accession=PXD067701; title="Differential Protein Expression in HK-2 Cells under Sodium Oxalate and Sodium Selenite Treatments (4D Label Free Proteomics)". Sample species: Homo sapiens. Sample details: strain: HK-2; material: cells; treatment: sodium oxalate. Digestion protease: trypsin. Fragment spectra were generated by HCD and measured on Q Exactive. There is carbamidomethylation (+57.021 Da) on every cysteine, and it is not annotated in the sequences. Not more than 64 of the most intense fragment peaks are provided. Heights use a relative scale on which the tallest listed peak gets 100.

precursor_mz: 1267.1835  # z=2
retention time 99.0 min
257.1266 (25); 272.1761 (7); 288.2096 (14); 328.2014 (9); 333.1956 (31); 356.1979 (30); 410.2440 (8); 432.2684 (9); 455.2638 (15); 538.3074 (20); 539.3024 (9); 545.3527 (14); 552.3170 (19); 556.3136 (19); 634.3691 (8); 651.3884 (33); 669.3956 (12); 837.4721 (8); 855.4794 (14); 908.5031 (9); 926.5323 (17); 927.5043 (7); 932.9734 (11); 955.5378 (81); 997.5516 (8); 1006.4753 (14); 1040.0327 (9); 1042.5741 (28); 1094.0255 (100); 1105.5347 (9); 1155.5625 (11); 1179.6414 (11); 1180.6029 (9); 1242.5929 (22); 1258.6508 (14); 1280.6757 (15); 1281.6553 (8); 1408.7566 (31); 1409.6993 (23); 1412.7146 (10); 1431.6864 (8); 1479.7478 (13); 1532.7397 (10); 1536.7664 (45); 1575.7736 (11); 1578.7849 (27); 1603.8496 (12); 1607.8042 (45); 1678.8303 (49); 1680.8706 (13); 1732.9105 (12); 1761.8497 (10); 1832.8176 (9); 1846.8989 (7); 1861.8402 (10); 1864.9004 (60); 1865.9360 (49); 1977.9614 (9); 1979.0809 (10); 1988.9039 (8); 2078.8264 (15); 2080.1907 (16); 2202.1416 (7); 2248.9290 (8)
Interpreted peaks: 333.1956 = y2 | 432.2684 = y3 | 545.3527 = y4 | 955.5378 = y8 | 1042.5741 = y9 | 1179.6414 = y10 | 1280.6757 = y11 | 1408.7566 = y13 | 1479.7478 = y14 | 1536.7664 = y15 | 1607.8042 = y16 | 1678.8303 = y17 | 1864.9004 = y18 | 932.9734 = y18^2 | 1040.0327 = y20^2 | 257.1266 = b3 | 356.1979 = b4 | 455.2638 = b5 | 556.3136 = b6 | 669.3956 = b7 | 855.4794 = b8 | 926.5323 = b9 | 997.5516 = b10 | 1578.7849 = b17 | 1846.8989 = y18-18 | 538.3074 = b6-18 | 651.3884 = b7-18 | 837.4721 = b8-18 | 908.5031 = b9-18 | 328.2014 = a4 | 1258.6508 = precursor-17^2
Candidates:
1. AGQVVTIWAAGAGATHSPPTDLVWK (0.99)
Theoretical neutral mass: 2532.3125 Da
Precursor error: +15.8 ppm
Explained intensity: 59%
Cleavages seen: 17 of 24
Protein's organism: Homo sapiens
Measured neutral mass: 2532.352 Da
Stretches of unproven order: A1-Q3, G13-A14, P18-D21, W24-K25